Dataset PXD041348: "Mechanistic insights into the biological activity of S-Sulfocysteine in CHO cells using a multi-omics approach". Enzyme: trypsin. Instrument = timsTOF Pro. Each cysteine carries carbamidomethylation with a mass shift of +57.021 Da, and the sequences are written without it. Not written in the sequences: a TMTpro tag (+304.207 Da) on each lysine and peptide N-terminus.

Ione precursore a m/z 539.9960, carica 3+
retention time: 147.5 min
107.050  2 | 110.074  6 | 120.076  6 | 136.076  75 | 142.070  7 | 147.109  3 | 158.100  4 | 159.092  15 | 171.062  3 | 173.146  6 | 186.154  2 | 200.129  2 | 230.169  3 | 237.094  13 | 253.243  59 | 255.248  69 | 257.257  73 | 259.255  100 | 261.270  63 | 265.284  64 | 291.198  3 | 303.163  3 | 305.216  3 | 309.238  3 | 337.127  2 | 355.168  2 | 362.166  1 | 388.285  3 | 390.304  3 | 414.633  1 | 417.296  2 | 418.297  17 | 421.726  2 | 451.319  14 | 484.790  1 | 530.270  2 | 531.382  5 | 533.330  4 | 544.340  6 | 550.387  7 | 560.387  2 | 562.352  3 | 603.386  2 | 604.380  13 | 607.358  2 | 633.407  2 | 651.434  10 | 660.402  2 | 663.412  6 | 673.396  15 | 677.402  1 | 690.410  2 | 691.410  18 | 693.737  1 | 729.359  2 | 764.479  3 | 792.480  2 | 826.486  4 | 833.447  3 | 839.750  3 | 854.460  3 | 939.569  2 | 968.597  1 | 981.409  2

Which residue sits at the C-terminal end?
K = lysine.

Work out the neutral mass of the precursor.
It comes to 1616.966 Da, via (m/z − 1.00728) × 3.

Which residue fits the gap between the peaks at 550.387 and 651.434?
The residue matching the gap of 101.047 is threonine (T), residue mass 101.048.

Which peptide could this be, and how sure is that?
  LWSYLTVK (confidence 0.99)

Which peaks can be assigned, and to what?
451.319 = y1, 550.387 = y2, 651.434 = y3, 418.297 = b1, 604.380 = b2, 691.410 = b3, 673.396 = b3-18, 390.304 = a1, 663.412 = a3, 136.076 = immonium Y, 159.092 = immonium W, 305.216 = cleaved tag

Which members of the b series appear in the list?
b1, b2 and b3.